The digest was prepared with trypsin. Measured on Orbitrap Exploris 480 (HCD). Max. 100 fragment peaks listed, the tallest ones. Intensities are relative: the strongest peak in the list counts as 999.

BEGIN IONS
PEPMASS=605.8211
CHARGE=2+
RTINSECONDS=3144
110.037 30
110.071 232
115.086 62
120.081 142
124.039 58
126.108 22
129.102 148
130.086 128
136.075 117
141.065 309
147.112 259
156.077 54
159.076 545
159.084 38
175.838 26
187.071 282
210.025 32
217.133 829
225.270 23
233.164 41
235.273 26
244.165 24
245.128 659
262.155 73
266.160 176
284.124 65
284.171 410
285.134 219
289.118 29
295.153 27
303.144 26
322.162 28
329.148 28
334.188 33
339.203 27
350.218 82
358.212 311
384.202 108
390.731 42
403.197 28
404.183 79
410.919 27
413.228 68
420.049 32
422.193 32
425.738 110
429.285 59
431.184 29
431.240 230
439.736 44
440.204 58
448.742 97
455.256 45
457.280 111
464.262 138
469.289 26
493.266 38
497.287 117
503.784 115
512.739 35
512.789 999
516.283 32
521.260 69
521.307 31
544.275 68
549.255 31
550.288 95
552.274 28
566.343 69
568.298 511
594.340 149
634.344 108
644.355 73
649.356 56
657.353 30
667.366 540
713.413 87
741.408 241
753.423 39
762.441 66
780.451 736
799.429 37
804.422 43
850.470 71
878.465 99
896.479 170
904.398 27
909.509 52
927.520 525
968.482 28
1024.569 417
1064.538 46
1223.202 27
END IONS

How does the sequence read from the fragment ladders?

A neutral mass of 1209.628 Da follows from the precursor at m/z 605.8211 with charge 2+.

Series: y; read from: C-terminus; start: water plus a proton (19.018):
y1 147.112: +128.094 = K
y2 284.171: +137.059 = H
y3 431.240: +147.069 = F
y4 568.298: +137.058 = H
y5 667.366: +99.068 = V
y6 780.451: +113.085 = L/I
y7 927.520: +147.069 = F
y8 1024.569: +97.049 = P
Difference between MH+ and the last y ion: 186.07 = possibly W, or A + D, or E + G

From a start of one proton (1.007), the b ions read from the N-terminal end:
b? 187.071: +186.064 = possibly W, or A + D, or E + G
b? 284.124: +97.053 = P
b? 544.275: +260.151 = possibly F + L/I
b? 1064.538: +520.263 = an unassigned stretch
The last b ion falls 128.09 short of MH+ minus water, which corresponds to K

These steps get as far as [gap 186.064]PFLVHFHK, leaving the gaps open. L stands for leucine or isoleucine, which have the same mass.

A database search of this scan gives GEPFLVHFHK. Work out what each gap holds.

GE accounts for the 186.064 gap (calc. 186.064).
The whole peptide comes to 1209.629 Da, against 1209.628 measured.

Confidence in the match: confident, 99%
Marked peaks:
147.112 → y1
284.171 → y2
431.240 → y3
568.298 → y4
667.366 → y5
334.188 → y5++
780.451 → y6
390.731 → y6++
927.520 → y7
464.262 → y7++
1024.569 → y8
512.789 → y8++
187.071 → b2
284.124 → b3
544.275 → b5
1064.538 → b9
129.102 → y1-H2O
130.086 → y1-NH3
266.160 → y2-H2O
413.228 → y3-H2O
550.288 → y4-H2O
159.076 → a2
516.283 → a5
217.133 → int. PF-CO
245.128 → int. PF
285.134 → int. HF
350.218 → int. LVH
358.212 → int. PFL
384.202 → int. VHF
422.193 → int. HFH
457.280 → int. PFLV
497.287 → int. FLVH
521.260 → int. VHFH
594.340 → int. PFLVH
741.408 → int. PFLVHF
110.071 → imm. H
120.081 → imm. F